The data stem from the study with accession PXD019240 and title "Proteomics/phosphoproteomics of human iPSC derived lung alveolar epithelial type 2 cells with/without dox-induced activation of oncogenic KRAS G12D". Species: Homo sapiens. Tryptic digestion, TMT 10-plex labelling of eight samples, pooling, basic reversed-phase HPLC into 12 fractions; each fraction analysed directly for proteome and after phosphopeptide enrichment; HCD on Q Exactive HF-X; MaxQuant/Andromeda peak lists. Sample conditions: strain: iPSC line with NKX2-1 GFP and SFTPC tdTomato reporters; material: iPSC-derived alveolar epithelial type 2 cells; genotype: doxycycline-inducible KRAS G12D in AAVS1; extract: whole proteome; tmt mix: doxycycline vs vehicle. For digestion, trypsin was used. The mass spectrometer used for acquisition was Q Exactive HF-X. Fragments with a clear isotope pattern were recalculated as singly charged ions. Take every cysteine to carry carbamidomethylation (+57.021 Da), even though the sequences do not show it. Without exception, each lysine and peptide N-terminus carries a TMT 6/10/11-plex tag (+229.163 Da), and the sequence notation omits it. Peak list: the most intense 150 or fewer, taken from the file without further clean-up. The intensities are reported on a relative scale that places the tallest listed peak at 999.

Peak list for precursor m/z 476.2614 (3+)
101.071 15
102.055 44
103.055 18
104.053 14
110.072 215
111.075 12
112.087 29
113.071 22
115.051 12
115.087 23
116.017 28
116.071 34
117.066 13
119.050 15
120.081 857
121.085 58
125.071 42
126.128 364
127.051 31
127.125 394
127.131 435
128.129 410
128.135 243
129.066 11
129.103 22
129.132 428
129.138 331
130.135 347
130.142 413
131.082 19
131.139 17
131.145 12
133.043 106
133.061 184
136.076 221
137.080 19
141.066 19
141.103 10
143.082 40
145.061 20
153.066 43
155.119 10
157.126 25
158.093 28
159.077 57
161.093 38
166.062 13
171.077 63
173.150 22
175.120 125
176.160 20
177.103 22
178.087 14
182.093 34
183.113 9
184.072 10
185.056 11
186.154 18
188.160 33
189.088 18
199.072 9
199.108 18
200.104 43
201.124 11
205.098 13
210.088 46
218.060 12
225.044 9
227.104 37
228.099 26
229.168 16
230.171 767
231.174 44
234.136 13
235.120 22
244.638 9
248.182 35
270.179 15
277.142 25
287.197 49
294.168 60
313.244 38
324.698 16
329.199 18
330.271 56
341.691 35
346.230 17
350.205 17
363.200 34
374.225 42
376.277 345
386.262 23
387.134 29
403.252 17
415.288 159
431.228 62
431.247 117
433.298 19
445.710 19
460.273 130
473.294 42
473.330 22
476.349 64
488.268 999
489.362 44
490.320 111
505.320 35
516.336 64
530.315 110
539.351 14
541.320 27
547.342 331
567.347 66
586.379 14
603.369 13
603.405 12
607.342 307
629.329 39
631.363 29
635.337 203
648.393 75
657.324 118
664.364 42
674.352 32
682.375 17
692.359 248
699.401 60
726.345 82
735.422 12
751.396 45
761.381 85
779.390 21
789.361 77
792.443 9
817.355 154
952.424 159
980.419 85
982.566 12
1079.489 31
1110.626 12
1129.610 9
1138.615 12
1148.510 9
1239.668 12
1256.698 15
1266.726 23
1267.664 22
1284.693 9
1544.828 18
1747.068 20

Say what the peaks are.
133.061,y1 +N
490.320,y2 +K
547.342,y3 +G
648.393,y4 +T
324.698,y4++
735.422,y5 +S
792.443,y6 +G
374.225,b2 +GS
431.247,b3 +G
488.268,b4 +G
635.337,b5 +F
692.359,b6 +G
779.390,b7 +S
115.051,y1-H2O
473.294,y2-NH3
530.315,y3-NH3
631.363,y4-NH3
674.352,b6-H2O
761.381,b7-H2O
346.230,a2
403.252,a3
460.273,a4
607.342,a5
664.364,a6
751.396,a7
117.066,int(SG-CO)
127.051,int(SG-H2O)
131.082,int(TG-CO)
141.066,int(TG-H2O)
145.061,int(SG)
159.077,int(TG)
161.093,int(ST-CO)
171.077,int(ST-H2O)
177.103,int(GF-CO)
189.088,int(ST)
205.098,int(GF)
415.288,int(GK)
516.336,int(TGK)
603.369,int(STGK)
120.081,Imm-F
230.171,cleaved tag
126.128,reporter ion
127.125,reporter ion
127.131,reporter ion
128.129,reporter ion
128.135,reporter ion
129.132,reporter ion
129.138,reporter ion
130.135,reporter ion
130.142,reporter ion
131.139,reporter ion
131.145,reporter ion
121.085,Imm-F isotope
231.174,cleaved tag isotope

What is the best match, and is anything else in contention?
1) GSGGFGSTGKN (near certain, 99%)

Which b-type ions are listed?
b2, b3, b4, b5, b6 and b7.

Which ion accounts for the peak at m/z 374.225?
You are looking at b2 at m/z 374.225, which corresponds to the first 2 residues (GS), charge 1+.